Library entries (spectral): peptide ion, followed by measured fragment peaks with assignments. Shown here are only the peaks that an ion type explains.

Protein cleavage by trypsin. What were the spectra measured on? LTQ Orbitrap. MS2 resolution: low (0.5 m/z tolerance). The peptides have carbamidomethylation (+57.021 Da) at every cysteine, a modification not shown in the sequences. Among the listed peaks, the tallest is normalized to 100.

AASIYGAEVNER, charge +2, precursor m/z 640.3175
304.18 5 y2
325.00 10 b4-H2O
342.98 7 b4
418.13 47 y3
469.21 5 y8++
506.09 29 b5
517.25 28 y4
518.26 7 y4 M+1
545.07 13 b6-H2O
563.05 7 b6
569.36 22 y10++
616.10 24 b7-H2O
617.15 8 b7-H2O M+1
631.12 72 prec-H2O++
717.23 21 y6
718.25 8 y6 M+1
763.09 10 b8
774.32 100 y7
775.31 38 y7 M+1
844.25 11 b9-H2O
862.14 17 b9
863.15 8 b9 M+1
937.24 79 y8
938.30 39 y8 M+1
Match confidence: confident